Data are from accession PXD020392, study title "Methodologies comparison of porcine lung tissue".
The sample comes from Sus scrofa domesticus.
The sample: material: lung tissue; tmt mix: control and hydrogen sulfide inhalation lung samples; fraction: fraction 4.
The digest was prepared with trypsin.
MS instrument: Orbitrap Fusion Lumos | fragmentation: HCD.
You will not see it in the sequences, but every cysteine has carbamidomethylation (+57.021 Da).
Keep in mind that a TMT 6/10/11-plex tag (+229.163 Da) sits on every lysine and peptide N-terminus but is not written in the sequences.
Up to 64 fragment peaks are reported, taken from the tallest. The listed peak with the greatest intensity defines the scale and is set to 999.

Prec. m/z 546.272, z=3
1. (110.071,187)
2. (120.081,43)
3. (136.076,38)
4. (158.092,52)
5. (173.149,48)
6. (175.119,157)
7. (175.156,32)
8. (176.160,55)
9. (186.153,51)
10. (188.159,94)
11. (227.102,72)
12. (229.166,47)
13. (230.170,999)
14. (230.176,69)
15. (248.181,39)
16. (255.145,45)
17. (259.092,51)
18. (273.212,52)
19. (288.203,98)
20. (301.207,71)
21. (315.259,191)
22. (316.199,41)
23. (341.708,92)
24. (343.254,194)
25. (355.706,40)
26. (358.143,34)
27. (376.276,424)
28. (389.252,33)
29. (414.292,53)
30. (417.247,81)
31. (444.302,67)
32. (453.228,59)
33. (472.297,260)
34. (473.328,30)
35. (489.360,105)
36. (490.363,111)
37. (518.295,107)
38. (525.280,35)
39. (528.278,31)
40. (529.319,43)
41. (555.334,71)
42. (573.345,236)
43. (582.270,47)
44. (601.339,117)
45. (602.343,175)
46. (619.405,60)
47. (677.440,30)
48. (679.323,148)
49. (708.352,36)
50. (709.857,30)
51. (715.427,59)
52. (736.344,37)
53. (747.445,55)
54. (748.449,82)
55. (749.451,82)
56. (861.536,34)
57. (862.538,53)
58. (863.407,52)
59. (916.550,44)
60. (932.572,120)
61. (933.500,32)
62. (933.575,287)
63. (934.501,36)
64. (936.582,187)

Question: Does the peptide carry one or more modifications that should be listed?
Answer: Yes. Mods: oxidation on M5.

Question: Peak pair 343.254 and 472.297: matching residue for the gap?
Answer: The step is 129.043; glutamate (E) has residue mass 129.043 and matches it.

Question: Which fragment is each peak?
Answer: 175.119: y1 +R, 453.228: y3 +MF, 582.270: y4 +E, 679.323: y5 +P, 343.254: b1 +L, 472.297: b2 +E, 573.345: b3 +T, 355.706: b4^2+ +H, 528.278: b7^2+ +M(ox)TP, 158.092: y1-NH3, 863.407: y7-CH4SO, 555.334: b3-H2O, 315.259: a1, 444.302: a2, 358.143: int. PEM, 110.071: Imm-H, 120.081: Imm-F, 230.170: whole tag

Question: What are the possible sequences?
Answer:
#1 LETHM(ox)TPEMFR - near certain

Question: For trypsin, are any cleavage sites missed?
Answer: No site was missed.

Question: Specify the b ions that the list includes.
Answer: b1, b2, b3, b4 and b7.

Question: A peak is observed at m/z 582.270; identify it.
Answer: Peak m/z 582.270 -> y4: the last 4 residues (EMFR), charge 1+.